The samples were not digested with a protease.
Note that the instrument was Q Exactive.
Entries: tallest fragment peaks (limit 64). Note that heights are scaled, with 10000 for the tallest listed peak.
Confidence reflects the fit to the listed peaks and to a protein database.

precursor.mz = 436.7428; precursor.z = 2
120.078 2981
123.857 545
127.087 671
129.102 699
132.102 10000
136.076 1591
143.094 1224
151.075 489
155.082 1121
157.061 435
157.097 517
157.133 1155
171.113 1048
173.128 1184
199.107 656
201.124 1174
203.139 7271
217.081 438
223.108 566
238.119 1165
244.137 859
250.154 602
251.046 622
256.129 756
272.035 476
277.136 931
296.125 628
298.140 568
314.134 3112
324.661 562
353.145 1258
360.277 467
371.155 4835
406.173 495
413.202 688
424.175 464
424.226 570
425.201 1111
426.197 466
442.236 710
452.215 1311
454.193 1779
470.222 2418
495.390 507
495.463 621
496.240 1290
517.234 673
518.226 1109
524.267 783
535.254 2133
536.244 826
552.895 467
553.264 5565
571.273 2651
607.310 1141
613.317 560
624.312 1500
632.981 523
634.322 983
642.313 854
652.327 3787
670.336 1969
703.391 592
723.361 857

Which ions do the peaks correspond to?
132.102 -> y1+ +L, 203.139 -> y2+ +A, 155.082 -> b2+ +GP, 256.129 -> b3+ +T, 371.155 -> b4+ +D, 470.222 -> b5+ +V, 571.273 -> b6+ +T, 670.336 -> b7+ +V, 238.119 -> b3-H2O+, 353.145 -> b4-H2O+, 452.215 -> b5-H2O+, 553.264 -> b6-H2O+, 652.327 -> b7-H2O+, 723.361 -> b8-H2O+, 127.087 -> a2+, 171.113 -> internal VA, 173.128 -> internal VT-CO, 199.107 -> internal PT, 201.124 -> internal VT, 217.081 -> internal TD, 296.125 -> internal PTD-H2O, 314.134 -> internal PTD, 413.202 -> internal PTDV, 613.317 -> internal PTDVTV

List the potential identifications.
GPTDVTVAL (near certain)

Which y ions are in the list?
y1 and y2.